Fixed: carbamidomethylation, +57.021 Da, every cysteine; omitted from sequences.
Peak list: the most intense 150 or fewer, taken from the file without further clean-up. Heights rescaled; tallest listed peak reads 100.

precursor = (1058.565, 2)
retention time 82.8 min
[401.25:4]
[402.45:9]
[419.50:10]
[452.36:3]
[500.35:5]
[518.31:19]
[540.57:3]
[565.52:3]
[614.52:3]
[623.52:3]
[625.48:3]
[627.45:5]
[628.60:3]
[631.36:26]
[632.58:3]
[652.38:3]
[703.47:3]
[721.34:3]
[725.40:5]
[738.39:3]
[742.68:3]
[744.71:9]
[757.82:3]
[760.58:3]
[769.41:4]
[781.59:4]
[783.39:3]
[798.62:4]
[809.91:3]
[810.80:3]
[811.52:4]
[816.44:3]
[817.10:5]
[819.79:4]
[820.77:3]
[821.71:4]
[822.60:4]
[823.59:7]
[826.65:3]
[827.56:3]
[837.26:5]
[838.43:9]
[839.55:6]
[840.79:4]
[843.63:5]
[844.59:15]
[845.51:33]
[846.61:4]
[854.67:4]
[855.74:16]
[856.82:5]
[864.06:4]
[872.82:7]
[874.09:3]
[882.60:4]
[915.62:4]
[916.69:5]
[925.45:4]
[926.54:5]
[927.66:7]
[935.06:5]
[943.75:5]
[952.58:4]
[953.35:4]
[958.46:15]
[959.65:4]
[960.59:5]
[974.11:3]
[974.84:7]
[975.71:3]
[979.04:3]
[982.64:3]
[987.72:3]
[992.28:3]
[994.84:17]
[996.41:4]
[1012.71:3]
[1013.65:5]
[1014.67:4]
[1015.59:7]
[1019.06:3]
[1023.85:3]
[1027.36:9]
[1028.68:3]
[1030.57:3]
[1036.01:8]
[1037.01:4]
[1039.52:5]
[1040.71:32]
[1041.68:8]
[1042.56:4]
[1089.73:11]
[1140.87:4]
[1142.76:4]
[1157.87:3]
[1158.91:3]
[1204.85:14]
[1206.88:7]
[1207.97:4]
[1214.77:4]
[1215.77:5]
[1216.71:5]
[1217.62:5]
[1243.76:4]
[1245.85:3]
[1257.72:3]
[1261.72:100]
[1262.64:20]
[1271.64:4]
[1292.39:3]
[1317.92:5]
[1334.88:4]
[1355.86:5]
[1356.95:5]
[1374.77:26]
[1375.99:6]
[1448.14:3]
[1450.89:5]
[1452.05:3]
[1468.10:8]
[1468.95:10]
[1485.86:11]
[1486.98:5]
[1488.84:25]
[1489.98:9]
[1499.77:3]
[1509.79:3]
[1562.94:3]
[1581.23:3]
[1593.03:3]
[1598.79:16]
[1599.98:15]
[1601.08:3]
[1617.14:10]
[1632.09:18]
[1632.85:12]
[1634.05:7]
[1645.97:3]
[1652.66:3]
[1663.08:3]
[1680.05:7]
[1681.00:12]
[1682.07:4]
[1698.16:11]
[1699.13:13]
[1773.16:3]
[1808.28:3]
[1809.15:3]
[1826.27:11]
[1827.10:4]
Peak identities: {"419.50": "y4", "518.31": "y5", "631.36": "y6", "744.71": "y7", "845.51": "y8", "1089.73": "y10", "1204.85": "y11", "1261.72": "y12", "1374.77": "y13", "1488.84": "y14", "1617.14": "y15", "855.74": "b8", "1142.76": "b11", "1271.64": "b12", "1485.86": "b14", "1598.79": "b15", "1698.16": "b16", "1826.27": "b17", "725.40": "b7-NH3", "838.43": "b8-NH3", "1468.95": "b14-NH3", "1680.05": "b16-H2O", "1681.00": "b16-NH3", "839.55": "b8-NH3 isotope", "846.61": "y8 isotope", "856.82": "b8 isotope", "1262.64": "y12 isotope", "1486.98": "b14 isotope", "1489.98": "y14 isotope", "1599.98": "b15 isotope", "1682.07": "b16-NH3 isotope", "1699.13": "b16 isotope", "1827.10": "b17 isotope"}
Matches:
1) IVSSLQNLGDDETLLVQSGK [0.99]
PTMs: none
Molecular formula: C90H154N24O34
Theoretical neutral mass: 2115.1059 Da
Matched intensity: 47%
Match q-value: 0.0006
Organism: Myxococcus xanthus
Measured neutral mass: 2115.115 Da
Order not shown by the fragments: I1-L5, S18-K20

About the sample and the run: The analysed material came from Myxococcus xanthus DK 1622. Experimental condition: strain: DK1622; material: colony cells from interaction zone; medium: CTT agar (1.5%); pairing: wild type with wild type (non-boundary); genotype: wild type. Digestion: trypsin. For these measurements the instrument was LTQ Orbitrap Velos and fragmentation was done by CID. MS2 resolution: low (0.5 m/z tolerance).